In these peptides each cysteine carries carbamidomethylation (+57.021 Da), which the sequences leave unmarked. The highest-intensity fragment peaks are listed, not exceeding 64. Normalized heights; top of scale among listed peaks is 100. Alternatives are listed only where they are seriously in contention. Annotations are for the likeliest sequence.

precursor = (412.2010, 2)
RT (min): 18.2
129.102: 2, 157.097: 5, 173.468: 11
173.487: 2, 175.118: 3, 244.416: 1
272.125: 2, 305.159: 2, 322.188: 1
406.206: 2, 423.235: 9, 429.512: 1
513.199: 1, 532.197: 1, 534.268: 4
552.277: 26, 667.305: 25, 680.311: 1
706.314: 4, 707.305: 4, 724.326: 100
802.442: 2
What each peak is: {"129.102": "a2", "157.097": "b2", "175.118": "y1", "272.125": "b3", "305.159": "y2-NH3", "322.188": "y2", "406.206": "y3-NH3", "423.235": "y3", "534.268": "y4-H2O", "552.277": "y4", "667.305": "y5", "706.314": "y6-H2O", "707.305": "y6-NH3", "724.326": "y6"}
Proposed peptide: VGDETFR (very high)
Modifications: none; Elemental formula: C35H54N10O13; Theoretical neutral mass: 822.3872 Da; Error: +0.3 ppm; Matched intensity: 90%; Bond coverage: 6 of 6; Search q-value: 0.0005; Order taken from the database: none

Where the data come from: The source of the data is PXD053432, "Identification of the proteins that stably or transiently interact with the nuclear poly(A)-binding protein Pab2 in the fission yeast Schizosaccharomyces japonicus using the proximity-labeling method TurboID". The biological source of the sample is Schizosaccharomyces japonicus. The sample: material: vegetative cells; genotype: parental strain (untagged); treatment: no bait (parental control); extract: streptavidin enrichment of biotinylated proteins. The digest was prepared with trypsin. Instrument: Orbitrap Fusion, HCD.